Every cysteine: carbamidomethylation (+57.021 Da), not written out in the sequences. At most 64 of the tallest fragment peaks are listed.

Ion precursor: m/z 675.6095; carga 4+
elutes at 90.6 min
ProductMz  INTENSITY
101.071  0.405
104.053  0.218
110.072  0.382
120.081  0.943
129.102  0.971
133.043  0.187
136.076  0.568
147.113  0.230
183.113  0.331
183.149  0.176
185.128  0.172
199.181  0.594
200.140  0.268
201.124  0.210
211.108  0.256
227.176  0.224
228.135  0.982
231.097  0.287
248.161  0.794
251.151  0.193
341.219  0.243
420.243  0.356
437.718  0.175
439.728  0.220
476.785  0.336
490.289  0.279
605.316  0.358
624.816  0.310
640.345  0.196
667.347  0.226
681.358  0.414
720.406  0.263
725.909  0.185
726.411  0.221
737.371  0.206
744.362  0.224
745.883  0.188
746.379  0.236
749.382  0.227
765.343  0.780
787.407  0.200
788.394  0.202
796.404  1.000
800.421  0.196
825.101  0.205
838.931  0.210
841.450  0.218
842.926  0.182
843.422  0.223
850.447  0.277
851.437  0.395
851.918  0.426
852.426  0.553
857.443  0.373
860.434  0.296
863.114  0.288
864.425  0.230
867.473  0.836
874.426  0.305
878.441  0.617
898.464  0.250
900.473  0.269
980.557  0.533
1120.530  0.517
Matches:
1. LNLLHEFLQTEIKNQLCDLETK - 0.99
Modifications: only the fixed ones
Theoretical neutral mass: 2698.4000 Da
Share of listed intensity explained: 64%
Protein match: DNA (cytosine-5)-methyltransferase 1 (DNMT1, P26358)
Location: 46-67
Precursor neutral mass: 2698.409 Da
Residues the ladder does not order: L1-N2, H5-E6, N14-L16, L19-E20
Fragment assignments: y1 at 147.113, y2 at 248.161, y4 at 490.289, y5 at 605.316, y6 at 765.343, y9 at 1120.530, y10 2+ at 624.816, y11 2+ at 681.358, y12 2+ at 745.883, y13 2+ at 796.404, y14 2+ at 860.434, y18 3+ at 749.382, b2 at 228.135, b3 at 341.219, b6 at 720.406, b7 at 867.473, b8 at 980.557, y1-H2O at 129.102, y14-NH3 2+ at 851.918, b2-NH3 at 211.108, b7-NH3 at 850.447, a2 at 200.140, prec 3+ at 900.473, LL-CO internal at 199.181, LL internal at 227.176, TE internal at 231.097, LH internal at 251.151, imm(Q) at 101.071, imm(H) at 110.072, imm(F) at 120.081, imm(C(cam)) at 133.043, y12 2+ isotope at 746.379, y14-NH3 2+ isotope at 852.426

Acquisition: Derived from Homo sapiens. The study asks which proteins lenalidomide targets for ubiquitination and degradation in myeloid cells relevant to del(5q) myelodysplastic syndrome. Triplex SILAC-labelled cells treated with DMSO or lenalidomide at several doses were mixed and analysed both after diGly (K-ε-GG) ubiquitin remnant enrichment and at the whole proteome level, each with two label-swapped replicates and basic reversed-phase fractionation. The sample: extract: whole proteome; method: triplex SILAC (light/medium/heavy), basic reversed-phase fractionation, Q Exactive; silac mix: light DMSO, medium lenalidomide 1 uM, heavy lenalidomide 10 uM; fraction: 05. The sample was digested using trypsin. The fragmentation method was HCD.